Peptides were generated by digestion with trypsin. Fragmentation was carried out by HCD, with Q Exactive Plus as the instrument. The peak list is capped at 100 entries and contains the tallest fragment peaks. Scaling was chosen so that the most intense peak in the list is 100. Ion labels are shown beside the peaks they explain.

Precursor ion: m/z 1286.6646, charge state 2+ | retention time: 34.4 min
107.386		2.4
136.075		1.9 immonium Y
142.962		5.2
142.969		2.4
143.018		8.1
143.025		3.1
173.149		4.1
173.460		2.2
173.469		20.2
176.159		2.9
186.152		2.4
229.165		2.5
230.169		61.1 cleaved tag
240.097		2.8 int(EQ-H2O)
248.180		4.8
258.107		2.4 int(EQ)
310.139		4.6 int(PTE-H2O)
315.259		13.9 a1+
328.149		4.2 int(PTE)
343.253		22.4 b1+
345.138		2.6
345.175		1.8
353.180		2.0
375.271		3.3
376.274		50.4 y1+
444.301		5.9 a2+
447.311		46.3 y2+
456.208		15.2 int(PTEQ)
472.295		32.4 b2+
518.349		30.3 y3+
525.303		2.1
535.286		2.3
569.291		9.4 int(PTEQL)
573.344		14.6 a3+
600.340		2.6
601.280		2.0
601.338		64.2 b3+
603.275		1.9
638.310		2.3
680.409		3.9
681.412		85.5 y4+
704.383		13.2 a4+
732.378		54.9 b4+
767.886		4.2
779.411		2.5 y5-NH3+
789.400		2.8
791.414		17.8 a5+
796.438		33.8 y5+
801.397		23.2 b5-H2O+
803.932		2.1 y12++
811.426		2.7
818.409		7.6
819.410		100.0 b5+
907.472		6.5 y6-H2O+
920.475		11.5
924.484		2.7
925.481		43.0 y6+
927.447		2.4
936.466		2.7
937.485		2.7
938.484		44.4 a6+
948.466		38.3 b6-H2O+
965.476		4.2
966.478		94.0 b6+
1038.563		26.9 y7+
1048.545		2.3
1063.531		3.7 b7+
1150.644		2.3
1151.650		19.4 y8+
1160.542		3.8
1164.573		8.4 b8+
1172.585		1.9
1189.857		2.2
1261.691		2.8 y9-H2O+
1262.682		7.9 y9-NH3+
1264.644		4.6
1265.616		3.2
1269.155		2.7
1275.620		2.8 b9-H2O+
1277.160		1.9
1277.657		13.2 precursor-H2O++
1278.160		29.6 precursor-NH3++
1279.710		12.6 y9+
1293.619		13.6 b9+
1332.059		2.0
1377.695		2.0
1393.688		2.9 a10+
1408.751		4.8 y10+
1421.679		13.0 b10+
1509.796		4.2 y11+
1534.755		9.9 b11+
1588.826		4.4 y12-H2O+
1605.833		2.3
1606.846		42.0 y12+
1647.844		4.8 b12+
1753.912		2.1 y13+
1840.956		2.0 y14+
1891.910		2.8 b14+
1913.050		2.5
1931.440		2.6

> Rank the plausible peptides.
[+229.1629]-LEEMSFPTEQLIEDYAAK[+229.1629], probability 0.99

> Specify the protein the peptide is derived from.
Pyruvate dehydrogenase E1 component subunit beta, mitochondrial (CTHT_0006350, G0RYE0, Chaetomium thermophilum), residues 361 to 378.

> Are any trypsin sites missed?
It has none.

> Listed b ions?
b1, b2, b3, b4, b5, b6, b7, b8, b9, b10, b11, b12 and b14.